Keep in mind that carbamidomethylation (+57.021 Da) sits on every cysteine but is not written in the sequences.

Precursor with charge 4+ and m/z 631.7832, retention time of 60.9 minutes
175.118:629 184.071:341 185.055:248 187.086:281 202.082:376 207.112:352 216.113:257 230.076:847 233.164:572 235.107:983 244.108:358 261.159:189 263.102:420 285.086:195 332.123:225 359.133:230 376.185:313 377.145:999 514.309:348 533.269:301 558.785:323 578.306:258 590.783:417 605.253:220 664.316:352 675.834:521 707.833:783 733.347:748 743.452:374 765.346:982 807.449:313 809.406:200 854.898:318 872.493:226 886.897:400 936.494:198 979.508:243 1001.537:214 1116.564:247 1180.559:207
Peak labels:
- y1+ +R, 175.12
- y4+ +M[+15.9949]QK, 578.31
- y6+ +TK, 807.45
- y7+ +E, 936.49
- y8++ +E, 533.27
- y9+ +D, 1180.56
- y9++, 590.78
- y10++ +F, 664.32
- y11++ +S, 707.83
- y12++ +D, 765.35
- y14++ +GW, 886.90
- b2+ +ND, 230.08
- b3+ +F, 377.15
- b5+ +ID, 605.25
- y4-CH4SO+, 514.31
- y6-CH4SO+, 743.45
- y7-CH4SO+, 872.49
- y8-CH4SO+, 1001.54
- y9-CH4SO+, 1116.56
- y9-CH4SO++, 558.79
- y11-CH4SO++, 675.83
- y12-CH4SO++, 733.35
- y14-CH4SO++, 854.90
- b3-H2O+, 359.13
- a2+, 202.08
- internal SF-CO, 207.11
- internal GW-CO, 216.11
- internal FI-CO, 233.16
- internal SF, 235.11
- internal GW, 244.11
- internal FI, 261.16
- internal DF, 263.10
- internal DFI, 376.19
Candidates:
1. NDFIDFGWDSFDEETKM[+15.9949]QKR [high]
Modifications: oxidation on M17
Molecular formula: C111H158N28O38S
Precursor mass error: +1.0 ppm
Explained intensity: 89%
Stretches of unproven order: N1-D2, I4-D5, G7-W8, T15-K16, M17-K19

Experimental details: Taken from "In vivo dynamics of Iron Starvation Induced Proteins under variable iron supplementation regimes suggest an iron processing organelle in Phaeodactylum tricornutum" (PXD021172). The sample originates from Phaeodactylum tricornutum. The sample: material: cells. enzyme=trypsin. Data acquired on Q Exactive Plus.